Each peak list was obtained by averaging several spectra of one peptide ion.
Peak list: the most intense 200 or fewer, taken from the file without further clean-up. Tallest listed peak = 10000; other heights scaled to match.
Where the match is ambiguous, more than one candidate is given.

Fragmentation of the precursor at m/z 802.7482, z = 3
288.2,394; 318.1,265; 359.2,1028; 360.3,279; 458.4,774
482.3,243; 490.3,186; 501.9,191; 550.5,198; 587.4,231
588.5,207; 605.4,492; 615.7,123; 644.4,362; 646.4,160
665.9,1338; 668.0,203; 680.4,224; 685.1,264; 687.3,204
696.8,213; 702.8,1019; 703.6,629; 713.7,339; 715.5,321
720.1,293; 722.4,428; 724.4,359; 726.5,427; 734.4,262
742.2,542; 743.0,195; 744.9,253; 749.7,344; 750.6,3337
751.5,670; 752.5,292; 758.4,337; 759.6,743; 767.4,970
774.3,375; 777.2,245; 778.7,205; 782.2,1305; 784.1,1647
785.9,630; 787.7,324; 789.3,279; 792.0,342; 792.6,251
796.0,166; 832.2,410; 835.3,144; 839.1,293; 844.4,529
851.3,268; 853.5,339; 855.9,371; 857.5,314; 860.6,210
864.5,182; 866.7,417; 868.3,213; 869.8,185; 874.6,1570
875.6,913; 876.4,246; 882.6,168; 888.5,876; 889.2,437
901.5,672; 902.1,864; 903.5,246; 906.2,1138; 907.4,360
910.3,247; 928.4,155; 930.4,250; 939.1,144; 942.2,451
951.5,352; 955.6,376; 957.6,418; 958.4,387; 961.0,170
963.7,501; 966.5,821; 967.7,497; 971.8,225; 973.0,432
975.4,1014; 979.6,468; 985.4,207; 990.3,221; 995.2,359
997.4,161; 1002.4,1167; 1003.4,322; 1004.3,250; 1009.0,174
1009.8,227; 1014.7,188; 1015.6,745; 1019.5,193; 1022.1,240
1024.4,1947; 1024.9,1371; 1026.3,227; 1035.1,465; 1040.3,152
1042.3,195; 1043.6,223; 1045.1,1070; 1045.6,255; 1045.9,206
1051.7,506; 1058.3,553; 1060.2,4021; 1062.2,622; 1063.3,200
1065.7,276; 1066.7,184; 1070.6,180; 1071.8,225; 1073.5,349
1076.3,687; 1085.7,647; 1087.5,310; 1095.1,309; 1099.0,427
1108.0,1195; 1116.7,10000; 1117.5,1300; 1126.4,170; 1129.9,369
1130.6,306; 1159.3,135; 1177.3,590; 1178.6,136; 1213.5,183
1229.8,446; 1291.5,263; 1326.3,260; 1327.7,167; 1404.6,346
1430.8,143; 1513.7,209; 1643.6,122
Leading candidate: FAVSSIDSVGLTNLQDDWVAIR [0.99]
PTMs: none
Calculated monoisotopic mass: 2405.2227 Da
Cleavages seen: 11 of 21
Order taken from the database: F1-V3, S4-I6, D7-V9, G10-L11, T12-L14
Peak labels: y(2)+ (288.2), y(3)+ (359.2), y(4)+ (458.4), y(5)+ (644.4), y(7)+ (874.6), y(8)+ (1002.4), y(11)++ (665.9), y(13)++ (750.6), y(16)++ (901.5), y(19)++ (1045.1), b(3)+ (318.1), b(6)+ (605.4), b(14)++ (702.8), b(15)++ (767.4), b(18)++ (975.4), b(19)++ (1024.4), b(20)++ (1060.2), b(21)++ (1116.7), b(9)-H2O+ (888.5), b(21)-H2O++ or b(21)-NH3++ (1108.0), y(3)+ 13C (360.3), y(7)+ 13C (875.6), y(8)+ 13C (1003.4)

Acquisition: This one is from Schizosaccharomyces pombe. The method of fragmentation was CID. Fragment tolerance: 0.5 m/z.